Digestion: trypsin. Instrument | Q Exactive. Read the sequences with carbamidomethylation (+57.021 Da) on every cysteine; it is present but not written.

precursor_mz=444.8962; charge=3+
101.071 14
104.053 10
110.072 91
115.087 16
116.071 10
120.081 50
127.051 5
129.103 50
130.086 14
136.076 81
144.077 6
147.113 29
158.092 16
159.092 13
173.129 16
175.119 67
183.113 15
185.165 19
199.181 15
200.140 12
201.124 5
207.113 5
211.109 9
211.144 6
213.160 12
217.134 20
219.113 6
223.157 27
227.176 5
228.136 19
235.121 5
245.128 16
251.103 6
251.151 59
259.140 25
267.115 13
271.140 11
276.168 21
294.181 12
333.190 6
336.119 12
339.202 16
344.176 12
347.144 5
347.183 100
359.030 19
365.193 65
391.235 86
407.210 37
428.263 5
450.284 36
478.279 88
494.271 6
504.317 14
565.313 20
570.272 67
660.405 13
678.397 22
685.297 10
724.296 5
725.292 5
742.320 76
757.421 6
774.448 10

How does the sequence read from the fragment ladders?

The precursor at m/z 444.8962, charge 3+, has a neutral mass of 1331.667 Da.

y series, C-terminal end first, starting from the mass of water plus a proton (19.018):
y1 175.119: +156.101 = R
y2 276.168: +101.049 = T
y3 407.210: +131.042 = M
y4 570.272: +163.062 = Y
y5 685.297: +115.025 = D
y6 742.320: +57.023 = G
What is left from the last y ion to MH+: 590.35 = a stretch of undetermined residues

Reading from the N-terminal end, the b series starts at a proton (1.007):
b2 251.151: +250.144 = possibly H + L/I (order not shown)
b3 365.193: +114.042 = N
b4 478.279: +113.086 = L/I

b 478.279 plus y 742.320 differs from the neutral mass plus two protons by 113.08 = L/I

Putting the steps together: [250.144 Da]NLLGDYMTR. This is not a full sequence. Any L could be I.

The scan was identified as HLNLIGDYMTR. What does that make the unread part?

250.144 = HL (calculated 250.143)
Calculated mass 1331.666 Da; observed 1331.667 Da.

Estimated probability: 0.99
Peak identities:
M immonium	104.053
H immonium	110.072
Y immonium	136.076
y1-NH3	158.092
y1	175.119
int(LI-CO)	199.181
int(LN-CO)	200.140
a2	223.157
int(LI)	227.176
int(LN)	228.136
b2	251.151
y2-NH3	259.140
y2	276.168
int(GDY)	336.119
b3-H2O	347.183
b3	365.193
y3	407.210
a4	450.284
b4	478.279
y4	570.272
y5	685.297
y6-NH3	725.292
y6	742.320